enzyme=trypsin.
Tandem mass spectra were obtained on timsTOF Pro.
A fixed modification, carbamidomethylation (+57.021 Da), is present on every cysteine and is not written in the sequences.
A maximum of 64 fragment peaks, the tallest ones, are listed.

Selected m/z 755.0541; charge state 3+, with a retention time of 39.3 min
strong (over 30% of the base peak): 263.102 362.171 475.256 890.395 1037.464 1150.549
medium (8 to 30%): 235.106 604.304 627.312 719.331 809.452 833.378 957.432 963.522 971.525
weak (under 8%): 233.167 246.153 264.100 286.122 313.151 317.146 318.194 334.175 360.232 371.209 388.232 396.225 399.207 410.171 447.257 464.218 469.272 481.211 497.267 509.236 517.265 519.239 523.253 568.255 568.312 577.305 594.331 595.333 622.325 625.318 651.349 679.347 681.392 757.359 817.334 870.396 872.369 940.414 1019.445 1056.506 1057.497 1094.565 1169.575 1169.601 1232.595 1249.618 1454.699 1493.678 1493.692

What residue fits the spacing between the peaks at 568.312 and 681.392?
A residue mass of 113.084, that of leucine or isoleucine (L/I), matches the observed gap of 113.080.

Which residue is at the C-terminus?
K, that is, lysine.

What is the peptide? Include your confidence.
APNTIALQPGMIVSNEPGYYK, probability 98%

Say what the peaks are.
497.267: b5
568.312: b6
627.312: y5
681.392: b7
719.331: y13-NH3++
809.452: b8
870.396: y7
940.414: y8-NH3
957.432: y8
963.522: b10
1056.506: y9
1094.565: b11
1169.575: y10
1454.699: y13